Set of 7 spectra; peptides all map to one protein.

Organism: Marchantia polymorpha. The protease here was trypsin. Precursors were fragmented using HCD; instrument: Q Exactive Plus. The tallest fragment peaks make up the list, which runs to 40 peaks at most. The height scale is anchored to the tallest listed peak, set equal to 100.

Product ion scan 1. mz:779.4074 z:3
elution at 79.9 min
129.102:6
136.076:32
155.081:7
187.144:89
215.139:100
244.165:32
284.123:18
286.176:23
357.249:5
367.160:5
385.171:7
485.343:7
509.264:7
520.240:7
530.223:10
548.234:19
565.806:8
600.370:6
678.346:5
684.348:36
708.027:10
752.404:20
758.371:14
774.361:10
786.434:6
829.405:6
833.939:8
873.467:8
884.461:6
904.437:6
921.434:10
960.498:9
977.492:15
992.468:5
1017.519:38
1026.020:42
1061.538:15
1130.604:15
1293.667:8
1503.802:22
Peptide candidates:
  TLAPGETYPLYLGSSADDKLPK, 0.99
Assigned peaks:
b2	215.139
a2	187.144
y19++	1026.020
y10	1017.519
y19+++	684.348
imm. Y	136.076
y2	244.165
b3	286.176
y14	1503.802
y14++	752.404
internal-PGETY	548.234
internal-PGE	284.123
y20++	1061.538
y18++	977.492
y11	1130.604
y20+++	708.027
y9	960.498
y8	873.467
y15++	833.939
y12	1293.667
y11++	565.806
internal-PGET	385.171
y10++	509.264
internal-PG	155.081
y4	485.343
y1-H2O	129.102
y16++	884.461
y5	600.370
y7	786.434
y3	357.249

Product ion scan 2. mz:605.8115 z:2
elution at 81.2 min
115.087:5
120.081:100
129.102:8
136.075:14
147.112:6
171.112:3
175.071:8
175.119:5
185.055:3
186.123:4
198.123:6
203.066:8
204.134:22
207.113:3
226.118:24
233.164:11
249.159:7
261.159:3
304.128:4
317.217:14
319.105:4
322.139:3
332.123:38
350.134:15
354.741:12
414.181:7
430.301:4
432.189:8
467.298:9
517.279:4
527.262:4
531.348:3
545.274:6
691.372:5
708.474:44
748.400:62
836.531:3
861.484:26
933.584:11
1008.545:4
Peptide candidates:
  DSFLGC[Carbamidomethyl]TLIGK, 0.99
Assigned peaks:
imm. F	120.081
y7	748.400
b3-H2O	332.123
y8	861.484
y2	204.134
b3	350.134
y3	317.217
internal-FL-CO	233.164
b2	203.066
internal-LGC[Carbamidomethyl]T	432.189
y1-H2O	129.102
a2	175.071
y1	147.112
y6	691.372
y4	430.301
y9	1008.545
y2-H2O	186.123
internal-GC[Carbamidomethyl]T	319.105
internal-LG	171.112
internal-FL	261.159
y5	531.348
b2-H2O	185.055
a3	322.139

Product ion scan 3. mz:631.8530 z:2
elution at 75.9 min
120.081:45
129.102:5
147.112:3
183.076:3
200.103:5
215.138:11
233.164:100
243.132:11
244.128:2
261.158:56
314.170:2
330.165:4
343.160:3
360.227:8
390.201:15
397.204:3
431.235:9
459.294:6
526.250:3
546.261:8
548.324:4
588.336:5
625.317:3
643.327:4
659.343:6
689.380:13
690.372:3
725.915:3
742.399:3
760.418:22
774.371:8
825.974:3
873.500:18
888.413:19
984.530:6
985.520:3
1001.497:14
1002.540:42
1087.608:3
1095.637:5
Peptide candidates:
  FIELATEVVNK, 0.99
Assigned peaks:
a2	233.164
b2	261.158
imm. F	120.081
b9	1002.540
y7	760.418
y8	873.500
b3	390.201
y6	689.380
internal-IE	243.132
internal-IE-CO	215.138
y3	360.227
y4	459.294
b9-H2O	984.530
y5	588.336
y1-H2O	129.102
internal-TEV	330.165
y7-H2O	742.399
y1	147.112
y9-NH3	985.520
internal-ELA	314.170
y2-NH3	244.128

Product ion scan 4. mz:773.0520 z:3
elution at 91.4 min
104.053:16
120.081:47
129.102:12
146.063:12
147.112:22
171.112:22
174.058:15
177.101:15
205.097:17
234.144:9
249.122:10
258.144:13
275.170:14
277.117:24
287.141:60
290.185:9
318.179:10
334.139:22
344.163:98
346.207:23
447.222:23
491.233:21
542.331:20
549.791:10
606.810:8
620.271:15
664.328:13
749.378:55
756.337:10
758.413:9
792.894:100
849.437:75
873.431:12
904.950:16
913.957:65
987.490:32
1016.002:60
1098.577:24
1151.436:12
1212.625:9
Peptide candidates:
  [Acetyl]-MLGFELSGLDNPKDESPVAQK, 0.99
Assigned peaks:
y15++	792.894
b3	344.163
y16++	849.437
y17++	913.957
b2	287.141
y19++	1016.002
y14++	749.378
imm. F	120.081
y18++	987.490
internal-FE	277.117
y10	1098.577
y3	346.207
internal-LGFE	447.222
internal-GFE	334.139
internal-LG	171.112
y1	147.112
b4	491.233
y5	542.331
internal-GF	205.097
y17-H2O++	904.950
imm. M	104.053
b5	620.271
internal-GF-CO	177.101
b1	174.058
y2	275.170
y2-NH3	258.144
y12++	664.328
y1-H2O	129.102
a1	146.063
y8	873.431
y10++	549.791
internal-FE-CO	249.122
internal-LGF	318.179
y11	1212.625
y11++	606.810

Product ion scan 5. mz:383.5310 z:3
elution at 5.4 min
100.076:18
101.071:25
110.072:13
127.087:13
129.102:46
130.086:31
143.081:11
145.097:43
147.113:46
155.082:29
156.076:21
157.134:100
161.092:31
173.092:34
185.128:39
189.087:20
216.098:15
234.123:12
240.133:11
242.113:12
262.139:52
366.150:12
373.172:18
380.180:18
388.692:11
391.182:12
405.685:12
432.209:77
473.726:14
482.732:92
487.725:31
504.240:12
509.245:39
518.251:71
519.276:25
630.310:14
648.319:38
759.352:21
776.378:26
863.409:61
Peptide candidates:
  LATSQEKEDK, 0.99
Assigned peaks:
a2	157.134
y8++	482.732
y7++	432.209
y9++	518.251
y7	863.409
y2	262.139
y1	147.113
y1-H2O	129.102
internal-AT-CO	145.097
b2	185.128
y9-H2O++	509.245
y5	648.319
internal-AT	173.092
y1-NH3	130.086
internal-TS-CO	161.092
internal-AT-H2O	155.082
y6	776.378
y4	519.276
imm. Q	101.071
y6-NH3	759.352
internal-TS	189.087
y6-NH3++	380.180
y3-H2O	373.172
internal-SQ	216.098
b6	630.310
y8-H2O++	473.726
y3	391.182
y6++	388.692

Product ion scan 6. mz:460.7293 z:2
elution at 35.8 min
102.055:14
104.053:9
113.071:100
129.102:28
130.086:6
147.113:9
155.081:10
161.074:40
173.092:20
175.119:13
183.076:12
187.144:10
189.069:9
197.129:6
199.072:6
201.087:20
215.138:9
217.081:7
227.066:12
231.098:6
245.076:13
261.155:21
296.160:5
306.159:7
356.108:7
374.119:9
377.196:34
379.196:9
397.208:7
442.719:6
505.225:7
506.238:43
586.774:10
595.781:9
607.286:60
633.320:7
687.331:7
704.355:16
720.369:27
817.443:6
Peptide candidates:
  EALTEAMR, 0.99
Assigned peaks:
y5	607.286
y4	506.238
y3	377.196
y6	720.369
b2	201.087
a2	173.092
a1	102.055
y1	175.119
b2-H2O	183.076
internal-LT-CO	187.144
internal-LT	215.138
imm. M	104.053
b4-H2O	397.208
y2	306.159
internal-LT-H2O	197.129
internal-TE	231.098
b3-H2O	296.160

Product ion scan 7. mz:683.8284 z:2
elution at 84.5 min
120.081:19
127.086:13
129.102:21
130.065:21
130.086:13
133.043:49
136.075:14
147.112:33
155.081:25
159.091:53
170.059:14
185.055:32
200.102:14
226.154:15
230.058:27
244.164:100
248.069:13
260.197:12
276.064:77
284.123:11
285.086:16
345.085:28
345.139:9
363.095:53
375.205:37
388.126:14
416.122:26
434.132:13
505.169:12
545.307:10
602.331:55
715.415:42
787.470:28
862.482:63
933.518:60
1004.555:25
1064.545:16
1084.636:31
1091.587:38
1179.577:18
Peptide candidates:
  C[Carbamidomethyl]DSAAFLGGLMPK, 0.99
Assigned peaks:
y2	244.164
b2	276.064
y8	862.482
y9	933.518
y6	602.331
b3	363.095
a1	133.043
y7	715.415
y11	1091.587
y3	375.205
y1	147.112
b3-H2O	345.085
b4-H2O	416.122
y10	1004.555
y1-H2O	129.102
imm. F	120.081
y2-H2O	226.154
y1-NH3	130.086
b4	434.132
a2	248.069
b5	505.169
y5	545.307
internal-DSAA	345.139

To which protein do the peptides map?
tripeptidyl-peptidase II (AXG93_2415s1050, A0A176VXA7).

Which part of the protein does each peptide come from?
MLGFELSGLDNPKDESPVAQK (1-21), CDSAAFLGGLMPK (22-34), EALTEAMR (160-167), FIELATEVVNK (364-374), TLAPGETYPLYLGSSADDKLPK (995-1016), DSFLGCTLIGK (1017-1027), LATSQEKEDK (1134-1143).

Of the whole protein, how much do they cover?
The peptides cover 96 of the 1364 residues, i.e. 7%.